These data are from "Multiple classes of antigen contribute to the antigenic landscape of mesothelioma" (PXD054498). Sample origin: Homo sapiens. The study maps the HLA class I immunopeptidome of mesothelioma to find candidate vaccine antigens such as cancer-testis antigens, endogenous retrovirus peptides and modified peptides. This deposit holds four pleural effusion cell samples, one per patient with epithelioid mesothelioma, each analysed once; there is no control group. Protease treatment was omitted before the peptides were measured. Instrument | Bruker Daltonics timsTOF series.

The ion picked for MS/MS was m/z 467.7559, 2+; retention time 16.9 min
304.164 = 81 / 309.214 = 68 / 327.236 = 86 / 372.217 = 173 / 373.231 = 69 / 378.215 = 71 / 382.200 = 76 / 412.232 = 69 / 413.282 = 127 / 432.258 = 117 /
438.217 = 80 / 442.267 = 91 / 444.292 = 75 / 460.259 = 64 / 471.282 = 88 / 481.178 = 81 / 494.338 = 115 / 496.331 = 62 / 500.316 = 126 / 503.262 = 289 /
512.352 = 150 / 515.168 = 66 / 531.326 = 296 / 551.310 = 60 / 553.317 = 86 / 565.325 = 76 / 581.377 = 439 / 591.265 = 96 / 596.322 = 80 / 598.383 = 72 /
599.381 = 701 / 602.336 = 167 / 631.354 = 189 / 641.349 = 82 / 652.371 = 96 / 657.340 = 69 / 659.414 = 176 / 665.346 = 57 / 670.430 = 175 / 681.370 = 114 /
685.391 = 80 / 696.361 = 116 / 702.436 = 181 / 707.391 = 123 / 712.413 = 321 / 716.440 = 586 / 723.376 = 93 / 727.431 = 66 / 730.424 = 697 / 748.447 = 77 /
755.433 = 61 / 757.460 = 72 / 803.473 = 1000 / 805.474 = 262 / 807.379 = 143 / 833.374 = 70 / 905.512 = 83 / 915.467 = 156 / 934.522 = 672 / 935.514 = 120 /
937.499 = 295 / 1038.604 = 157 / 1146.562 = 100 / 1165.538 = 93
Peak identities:
y2: 304.164
y3: 432.258
y4: 531.326
y5: 659.414
y6: 716.440
y7: 803.473
b5: 503.262
b6: 631.354
b7: 730.424
b7-H2O: 712.413
a7: 702.436
prec: 934.522
VKV internal: 327.236
SGKV internal: 372.217
GKVK internal: 413.282
prec iso1: 935.514
Peptide: MSGKVKVW
Chance of being right: 99%
Elemental formula: C43H71N11O10S | Theoretical neutral mass: 933.5106 Da | Error: -14.3 ppm | Neutral mass: 933.497 Da | Residues whose order the peaks leave open: none